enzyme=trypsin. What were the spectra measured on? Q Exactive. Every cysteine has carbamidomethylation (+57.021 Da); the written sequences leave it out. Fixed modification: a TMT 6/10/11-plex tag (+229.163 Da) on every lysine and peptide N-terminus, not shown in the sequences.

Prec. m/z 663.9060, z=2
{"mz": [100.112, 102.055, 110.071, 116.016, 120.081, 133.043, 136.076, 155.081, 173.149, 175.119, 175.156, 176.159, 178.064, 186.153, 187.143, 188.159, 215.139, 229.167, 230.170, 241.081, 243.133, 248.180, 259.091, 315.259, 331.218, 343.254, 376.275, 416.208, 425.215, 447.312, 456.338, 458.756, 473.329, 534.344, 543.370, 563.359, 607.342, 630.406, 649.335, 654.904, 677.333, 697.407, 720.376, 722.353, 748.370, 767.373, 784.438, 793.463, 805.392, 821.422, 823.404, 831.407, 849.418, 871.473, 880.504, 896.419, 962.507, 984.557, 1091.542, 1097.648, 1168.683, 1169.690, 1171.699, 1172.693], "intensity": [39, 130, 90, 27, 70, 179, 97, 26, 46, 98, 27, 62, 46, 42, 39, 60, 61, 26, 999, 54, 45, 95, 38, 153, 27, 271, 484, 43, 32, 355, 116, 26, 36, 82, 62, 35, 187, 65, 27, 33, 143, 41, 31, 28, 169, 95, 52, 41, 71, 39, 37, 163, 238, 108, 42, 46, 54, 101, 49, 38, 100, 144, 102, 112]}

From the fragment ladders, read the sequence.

A precursor at m/z 663.9060 with charge 2+ means a neutral mass of 1325.797 Da.

y series, read from the C-terminus, starting from water plus a proton (19.018):
y1 376.275: +357.257 = K(+229.16)
y2 447.312: +71.037 = A
y3 534.344: +87.032 = S
y4 697.407: +163.063 = Y
y5 784.438: +87.031 = S
y6 871.473: +87.035 = S
y7 984.557: +113.084 = L/I
Intact peptide (MH+) less the final y ion: 342.25 = L/I with the terminal +229.16

Beginning at a proton (1.007), read the b ions from the N-terminus:
b1 343.254: +342.247 = L/I with the terminal +229.16
b2 456.338: +113.084 = L/I
b3 543.370: +87.032 = S
b4 630.406: +87.036 = S
b5 793.463: +163.057 = Y
b6 880.504: +87.041 = S
From the end of the b ladder to the whole peptide (MH+, less water): 428.29 = a gap that could be A + K(+229.16)

It matches LLSSYSAK, which is 1325.796 Da by calculation. Caveat: nothing in these steps tells L from I.

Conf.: 99%
Ions assigned: y1 (376.275), y2 (447.312), y3 (534.344), y4 (697.407), y5 (784.438), y6 (871.473), y7 (984.557), b1 (343.254), b2 (456.338), b3 (543.370), b4 (630.406), b5 (793.463), b6 (880.504), a1 (315.259), parent-H2O^2 (654.904), imm(Y) (136.076), tag ion (230.170)